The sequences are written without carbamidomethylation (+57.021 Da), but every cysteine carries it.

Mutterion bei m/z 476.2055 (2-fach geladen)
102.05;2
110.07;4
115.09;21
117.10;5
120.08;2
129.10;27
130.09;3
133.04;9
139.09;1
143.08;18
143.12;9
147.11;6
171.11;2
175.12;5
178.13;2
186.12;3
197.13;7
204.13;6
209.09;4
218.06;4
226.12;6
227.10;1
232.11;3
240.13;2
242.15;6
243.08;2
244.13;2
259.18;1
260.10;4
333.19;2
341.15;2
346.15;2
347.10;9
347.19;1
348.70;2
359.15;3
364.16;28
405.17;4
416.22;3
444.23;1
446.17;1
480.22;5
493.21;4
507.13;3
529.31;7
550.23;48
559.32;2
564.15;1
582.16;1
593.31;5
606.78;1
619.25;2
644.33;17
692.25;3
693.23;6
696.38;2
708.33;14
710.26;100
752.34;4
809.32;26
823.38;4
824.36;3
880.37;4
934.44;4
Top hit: AAVCGECGK, probability 99%
Modifications: only the fixed ones
Chemical formula: C36H62N12O14S2
Calculated mass: 950.3950 Da
Share of listed intensity explained: 72%
Precursor neutral mass: 950.396 Da
Residues the ladder does not order: none
Assignments:
* 710.26 = y6
* 550.23 = y5
* 364.16 = y3
* 129.10 = y1-H2O
* 809.32 = y7
* 115.09 = a2
* 143.08 = b2
* 143.12 = internal AV-CO
* 133.04 = imm C(cam)
* 204.13 = y2
* 693.23 = y6-NH3
* 147.11 = y1
* 242.15 = b3
* 405.17 = y7++
* 493.21 = y4
* 260.10 = internal VC
* 880.37 = y8
* 218.06 = internal CG
* 130.09 = y1-NH3
* 692.25 = y6-H2O
* 232.11 = internal VC-CO
* 186.12 = y2-H2O
* 507.13 = internal CGEC
* 346.15 = y3-H2O
* 171.11 = internal AV
* 102.05 = imm E
* 446.17 = internal VCGE

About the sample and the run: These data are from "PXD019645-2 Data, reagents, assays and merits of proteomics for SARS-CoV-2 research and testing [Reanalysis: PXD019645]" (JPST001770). Proteins were digested with trypsin. Note that the instrument was Orbitrap Fusion Lumos.